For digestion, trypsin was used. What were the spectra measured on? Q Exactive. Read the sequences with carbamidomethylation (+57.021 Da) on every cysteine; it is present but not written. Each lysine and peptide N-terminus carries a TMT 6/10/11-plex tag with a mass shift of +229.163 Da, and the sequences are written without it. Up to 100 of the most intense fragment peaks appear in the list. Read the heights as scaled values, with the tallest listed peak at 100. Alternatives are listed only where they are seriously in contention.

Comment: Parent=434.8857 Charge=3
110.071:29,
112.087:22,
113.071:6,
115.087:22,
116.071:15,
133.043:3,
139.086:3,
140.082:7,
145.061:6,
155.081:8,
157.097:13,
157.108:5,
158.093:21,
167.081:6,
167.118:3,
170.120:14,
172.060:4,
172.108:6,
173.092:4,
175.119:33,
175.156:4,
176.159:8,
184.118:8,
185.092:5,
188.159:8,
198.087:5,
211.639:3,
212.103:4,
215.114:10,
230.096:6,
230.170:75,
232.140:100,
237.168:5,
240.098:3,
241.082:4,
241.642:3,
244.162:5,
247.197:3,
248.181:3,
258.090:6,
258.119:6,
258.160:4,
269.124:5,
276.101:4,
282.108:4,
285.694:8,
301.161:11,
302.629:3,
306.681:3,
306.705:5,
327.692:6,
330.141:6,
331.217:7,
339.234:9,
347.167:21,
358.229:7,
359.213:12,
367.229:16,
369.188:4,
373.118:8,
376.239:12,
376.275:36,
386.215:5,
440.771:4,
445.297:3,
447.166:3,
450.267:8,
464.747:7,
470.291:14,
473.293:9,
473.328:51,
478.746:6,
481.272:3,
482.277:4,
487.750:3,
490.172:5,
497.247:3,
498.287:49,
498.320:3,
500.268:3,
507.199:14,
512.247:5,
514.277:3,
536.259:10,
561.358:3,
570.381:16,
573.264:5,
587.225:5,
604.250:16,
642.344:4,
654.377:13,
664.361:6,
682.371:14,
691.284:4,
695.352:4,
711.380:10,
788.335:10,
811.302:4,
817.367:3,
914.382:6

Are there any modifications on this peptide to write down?
Yes, the peptide bears deamidation on N7.

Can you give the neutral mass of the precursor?
It is 1301.635 Da, since (m/z − 1.00728) × 3 gives that value.

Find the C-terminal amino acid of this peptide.
Arginine [R].

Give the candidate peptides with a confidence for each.
ERPSPCN(+0.98)GR (confident, 99%)

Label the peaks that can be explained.
112.087: imm. R-NH3, 133.043: imm. C(cam), 157.108: y1-H2O+, 158.093: y1-NH3+, 175.119: y1+, 215.114: y2-NH3+, 230.170: cleaved tag, 232.140: y2+, 258.160: b2++, 302.629: y5++, 330.141: y3-NH3+, 331.217: a1+, 347.167: y3+, 359.213: b1+, 373.118: int. PCN(+0.98), 478.746: b6++, 490.172: y4-NH3+, 498.287: b2-NH3+, 507.199: y4+, 536.259: b7++, 587.225: y5-NH3+, 604.250: y5+, 682.371: b4-NH3+, 691.284: y6+, 788.335: y7+

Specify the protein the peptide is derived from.
DDB1- and CUL4-associated factor 1 (DCAF1, Q9Y4B6), residues 962 to 970.

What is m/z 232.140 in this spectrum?
m/z 232.140 = y2+; the last 2 residues (GR), charge 1+.